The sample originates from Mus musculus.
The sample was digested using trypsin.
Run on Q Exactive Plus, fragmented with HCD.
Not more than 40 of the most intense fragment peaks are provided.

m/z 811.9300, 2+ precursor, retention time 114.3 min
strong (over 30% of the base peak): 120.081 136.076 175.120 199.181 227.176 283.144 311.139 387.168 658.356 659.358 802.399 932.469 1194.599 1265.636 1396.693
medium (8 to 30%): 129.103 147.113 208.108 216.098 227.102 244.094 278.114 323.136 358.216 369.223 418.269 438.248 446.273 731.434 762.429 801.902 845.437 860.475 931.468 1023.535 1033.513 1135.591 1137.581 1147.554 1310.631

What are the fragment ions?
  147.113 y1 +K
  418.269 y4 +SIA
  731.434 y7 +EAL
  860.475 y8 +E
  1023.535 y9 +Y
  1137.581 y10 +N
  1194.599 y11 +G
  1265.636 y12 +A
  1396.693 y13 +M
  227.176 b2 +LI
  358.216 b3 +M
  129.103 y1-H2O
  199.181 a2
  136.076 imm. Y

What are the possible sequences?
{"LIMAGNYEEALSIAK": 0.99}

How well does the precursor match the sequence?
A theoretical m/z of 811.9265 puts the error at +4.3 ppm.